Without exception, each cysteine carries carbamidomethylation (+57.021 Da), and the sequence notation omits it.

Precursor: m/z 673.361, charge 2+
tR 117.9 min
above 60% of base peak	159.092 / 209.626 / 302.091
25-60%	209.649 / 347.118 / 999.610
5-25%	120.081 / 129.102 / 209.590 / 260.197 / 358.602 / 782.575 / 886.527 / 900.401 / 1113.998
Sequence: WCLDEVVAILK
Estimated probability: 90%
Modified residues: only the fixed ones; Formula: C62H100N14O17S; Calculated monoisotopic mass: 1344.7112 Da; Matched intensity: 42%; Stretches of unproven order: W1-C2, D4-I9, L10-K11
Fragment ions: 129.10 = y1-18, 159.09 = Imm-W, 260.20 = y2, 347.12 = b2, 886.53 = y8, 999.61 = y9

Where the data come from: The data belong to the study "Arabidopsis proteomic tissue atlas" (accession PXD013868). Derived from Arabidopsis thaliana. Conditions of this sample: strain: Columbia-0; genotype: wild type. The protein sample was treated with trypsin for digestion. The peptide ions were fragmented by HCD; the mass spectrometer was Q Exactive HF.